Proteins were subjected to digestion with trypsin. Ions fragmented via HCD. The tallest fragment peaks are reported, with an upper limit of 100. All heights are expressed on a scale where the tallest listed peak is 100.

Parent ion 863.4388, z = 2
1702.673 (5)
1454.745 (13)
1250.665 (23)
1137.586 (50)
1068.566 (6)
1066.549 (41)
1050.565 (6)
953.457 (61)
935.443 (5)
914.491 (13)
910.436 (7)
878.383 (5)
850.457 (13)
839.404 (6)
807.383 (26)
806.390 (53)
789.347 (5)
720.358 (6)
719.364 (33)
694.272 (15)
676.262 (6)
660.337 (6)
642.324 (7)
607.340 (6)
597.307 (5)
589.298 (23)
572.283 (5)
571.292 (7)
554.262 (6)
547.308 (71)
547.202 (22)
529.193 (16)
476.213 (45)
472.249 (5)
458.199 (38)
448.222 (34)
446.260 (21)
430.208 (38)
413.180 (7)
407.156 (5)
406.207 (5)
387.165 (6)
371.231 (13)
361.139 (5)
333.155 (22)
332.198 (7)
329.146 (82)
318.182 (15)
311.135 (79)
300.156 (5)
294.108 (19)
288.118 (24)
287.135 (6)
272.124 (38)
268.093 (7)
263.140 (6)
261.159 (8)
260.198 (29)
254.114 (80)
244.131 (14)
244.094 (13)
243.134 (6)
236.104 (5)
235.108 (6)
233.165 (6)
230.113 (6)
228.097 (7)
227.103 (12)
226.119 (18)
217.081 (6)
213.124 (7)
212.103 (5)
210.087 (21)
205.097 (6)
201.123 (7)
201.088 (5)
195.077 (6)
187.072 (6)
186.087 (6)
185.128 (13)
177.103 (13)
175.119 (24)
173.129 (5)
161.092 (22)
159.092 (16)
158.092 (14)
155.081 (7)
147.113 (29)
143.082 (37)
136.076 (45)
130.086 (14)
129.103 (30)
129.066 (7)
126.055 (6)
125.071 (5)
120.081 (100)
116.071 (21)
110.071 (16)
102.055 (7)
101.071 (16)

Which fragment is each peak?
147.113 = y1 | 260.198 = y2 | 446.260 = y4 | 547.308 = y5 | 719.364 = y7 | 806.390 = y8 | 953.457 = y9 | 1066.549 = y10 | 1137.586 = y11 | 1250.665 = y12 | 1454.745 = y14 | 272.124 = b2 | 329.146 = b3 | 476.213 = b4 | 589.298 = b5 | 660.337 = b6 | 129.103 = y1-H2O | 130.086 = y1-NH3 | 371.231 = y3-H2O | 935.443 = y9-H2O | 254.114 = b2-H2O | 311.135 = b3-H2O | 458.199 = b4-H2O | 571.292 = b5-H2O | 642.324 = b6-H2O | 116.071 = a1 | 244.131 = a2 | 448.222 = a4 | 158.092 = internal QG-CO | 177.103 = internal GF-CO | 185.128 = internal LA | 186.087 = internal QG | 187.072 = internal GE | 205.097 = internal GF | 217.081 = internal DT | 233.165 = internal FL-CO | 235.108 = internal FS | 243.134 = internal EI | 261.159 = internal FL | 288.118 = internal TGE | 300.156 = internal GEI | 318.182 = internal GFL | 332.198 = internal FLA | 333.155 = internal QGF | 407.156 = internal FSGD | 101.071 = Q immonium | 102.055 = E immonium | 120.081 = F immonium

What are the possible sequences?
[+42.0106]-TQGFLALFSGDTGEIK
Confidence: 99%
Runners-up: -

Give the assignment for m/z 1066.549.
The ion y10 gives the peak at m/z 1066.549; it corresponds to the last 10 residues (LFSGDTGEIK), charge 1+.